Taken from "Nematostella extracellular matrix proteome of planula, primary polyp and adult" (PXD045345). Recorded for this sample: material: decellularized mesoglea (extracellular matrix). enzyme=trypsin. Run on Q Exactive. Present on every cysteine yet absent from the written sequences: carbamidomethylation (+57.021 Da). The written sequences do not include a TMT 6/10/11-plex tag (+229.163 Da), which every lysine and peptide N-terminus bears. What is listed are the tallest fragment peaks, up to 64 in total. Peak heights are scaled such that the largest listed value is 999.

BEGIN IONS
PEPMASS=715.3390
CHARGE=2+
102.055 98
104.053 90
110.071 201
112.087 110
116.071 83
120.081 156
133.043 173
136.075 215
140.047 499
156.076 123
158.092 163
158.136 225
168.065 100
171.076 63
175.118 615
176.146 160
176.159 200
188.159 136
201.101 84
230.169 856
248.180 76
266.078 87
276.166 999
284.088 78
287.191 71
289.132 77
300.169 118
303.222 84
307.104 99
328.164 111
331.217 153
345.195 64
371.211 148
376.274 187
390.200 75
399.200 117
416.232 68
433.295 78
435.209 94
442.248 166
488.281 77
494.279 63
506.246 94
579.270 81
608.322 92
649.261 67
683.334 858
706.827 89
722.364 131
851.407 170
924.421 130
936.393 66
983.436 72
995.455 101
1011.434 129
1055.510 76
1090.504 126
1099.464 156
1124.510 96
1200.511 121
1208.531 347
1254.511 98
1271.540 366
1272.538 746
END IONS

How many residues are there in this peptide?
9 residues long.

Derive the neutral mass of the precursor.
Computed: 1428.663 Da. Method: (m/z − 1.00728) × 2.

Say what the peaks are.
y1: 175.118
y4: 579.270
y7: 936.393
y8: 1099.464
b1: 331.217
b2: 494.279
b3: 608.322
b4: 722.364
b5: 851.407
b6: 1011.434
b7: 1124.510
y1-NH3: 158.092
y2-NH3: 289.132
a1: 303.222
a6: 983.436
parent-NH3++: 706.827
imm. E: 102.055
imm. M: 104.053
imm. R-NH3: 112.087
imm. C(cam): 133.043
imm. Y: 136.075
cleaved tag: 230.169

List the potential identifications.
TYNNECLMR
Confidence in the match: firm, 99%